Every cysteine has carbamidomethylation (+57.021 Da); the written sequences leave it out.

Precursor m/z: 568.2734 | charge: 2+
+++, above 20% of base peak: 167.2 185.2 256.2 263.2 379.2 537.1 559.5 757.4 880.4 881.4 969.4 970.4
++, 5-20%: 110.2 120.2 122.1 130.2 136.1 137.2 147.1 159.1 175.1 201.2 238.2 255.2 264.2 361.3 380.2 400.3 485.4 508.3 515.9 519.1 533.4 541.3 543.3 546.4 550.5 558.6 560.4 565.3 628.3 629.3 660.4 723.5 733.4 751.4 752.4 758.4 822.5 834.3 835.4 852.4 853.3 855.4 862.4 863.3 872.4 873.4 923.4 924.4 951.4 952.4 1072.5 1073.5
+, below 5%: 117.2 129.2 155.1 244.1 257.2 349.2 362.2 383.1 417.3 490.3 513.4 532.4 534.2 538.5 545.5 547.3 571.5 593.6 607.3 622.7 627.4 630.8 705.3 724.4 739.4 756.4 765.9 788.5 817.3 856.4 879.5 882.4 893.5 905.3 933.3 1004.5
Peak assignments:
ion	m/z
imm(W)	159.1
y1-H2O	167.2
y1	185.2
y2-H2O	238.2
y2	256.2
b2	264.2
b3-H2O	361.3
b3	379.2
b3 iso1	380.2
b4-H2O	490.3
b4	508.3
parent-H2O^2	559.5
b5	565.3
y5	628.3
y5 iso1	629.3
b6-H2O	733.4
y6-H2O	739.4
b6	751.4
b6 iso1	752.4
y6	757.4
y6 iso1	758.4
a7	852.4
y7-NH3	855.4
y7-NH3 iso1	856.4
b7-H2O	862.4
y7	872.4
y7 iso1	873.4
b7	880.4
b7 iso1	881.4
a8	923.4
b8-H2O	933.3
b8	951.4
y8	969.4
y8 iso1	970.4
Sequence: R[Label:13C(6)15N(4)]PDEGWEAR[Label:13C(6)15N(4)]
Estimated confidence: very strong, 99%
Calculated monoisotopic mass: 1134.5321 Da; Bonds covered: 8 of 8; Protein match: SUN domain-containing protein 2 (SUN2, Q9UH99); Location: 256-264; Precursor neutral mass: 1134.532 Da; Residues the ladder does not order: none

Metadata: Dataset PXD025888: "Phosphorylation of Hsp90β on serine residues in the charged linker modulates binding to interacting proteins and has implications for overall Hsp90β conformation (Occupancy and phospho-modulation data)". Organism: Homo sapiens. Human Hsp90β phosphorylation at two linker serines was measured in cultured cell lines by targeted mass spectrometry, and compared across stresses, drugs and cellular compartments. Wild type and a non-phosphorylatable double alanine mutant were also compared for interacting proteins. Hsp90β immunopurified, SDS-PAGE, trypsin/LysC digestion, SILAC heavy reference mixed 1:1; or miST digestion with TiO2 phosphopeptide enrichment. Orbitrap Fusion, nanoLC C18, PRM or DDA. Instrument | Orbitrap Fusion. MS2 resolution: low (0.5 m/z tolerance).